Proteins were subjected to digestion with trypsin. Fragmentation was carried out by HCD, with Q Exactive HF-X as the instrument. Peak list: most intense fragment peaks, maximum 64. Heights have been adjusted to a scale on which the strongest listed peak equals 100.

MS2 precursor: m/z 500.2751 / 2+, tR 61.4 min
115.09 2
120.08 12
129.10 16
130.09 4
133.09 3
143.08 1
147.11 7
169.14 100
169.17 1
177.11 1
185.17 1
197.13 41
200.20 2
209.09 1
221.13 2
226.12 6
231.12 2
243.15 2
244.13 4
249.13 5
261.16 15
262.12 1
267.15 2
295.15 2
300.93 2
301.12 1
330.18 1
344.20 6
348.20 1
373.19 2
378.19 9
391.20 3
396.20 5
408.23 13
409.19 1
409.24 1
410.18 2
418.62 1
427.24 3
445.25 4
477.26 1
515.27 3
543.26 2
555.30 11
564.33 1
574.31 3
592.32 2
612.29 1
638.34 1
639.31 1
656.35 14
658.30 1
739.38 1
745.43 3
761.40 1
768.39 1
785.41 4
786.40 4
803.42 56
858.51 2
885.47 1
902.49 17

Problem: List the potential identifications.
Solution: PVFTFFNK
ID confidence: 99%

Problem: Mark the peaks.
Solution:
m/z 120.08: immonium F
m/z 129.10: y1-18
m/z 130.09: y1-17
m/z 147.11: y1
m/z 169.14: a2
m/z 197.13: b2
m/z 221.13: int(FT-28)
m/z 231.12: int(FT-18)
m/z 243.15: y2-18
m/z 244.13: y2-17
m/z 249.13: int(FT)
m/z 261.16: y2
m/z 262.12: int(FN)
m/z 267.15: int(FF-28)
m/z 295.15: int(FF)
m/z 344.20: b3
m/z 348.20: int(VFT)
m/z 378.19: int(FTF-18)
m/z 391.20: y3-17
m/z 396.20: int(FTF)
m/z 408.23: y3
m/z 409.19: int(FFN)
m/z 427.24: b4-18
m/z 445.25: b4
m/z 543.26: int(FTFF)
m/z 555.30: y4
m/z 564.33: a5
m/z 574.31: b5-18
m/z 592.32: b5
m/z 638.34: y5-18
m/z 656.35: y5
m/z 739.38: b6
m/z 785.41: y6-18
m/z 786.40: y6-17
m/z 803.42: y6
m/z 885.47: y7-17
m/z 902.49: y7

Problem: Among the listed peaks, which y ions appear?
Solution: y1, y2, y3, y4, y5, y6 and y7.

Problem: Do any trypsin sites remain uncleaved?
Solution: None present.

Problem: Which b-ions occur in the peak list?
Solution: b2, b3, b4, b5 and b6.

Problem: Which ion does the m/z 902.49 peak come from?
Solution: The ion observed at m/z 902.49 is y7. It represents the last 7 residues (VFTFFNK), charge 1+.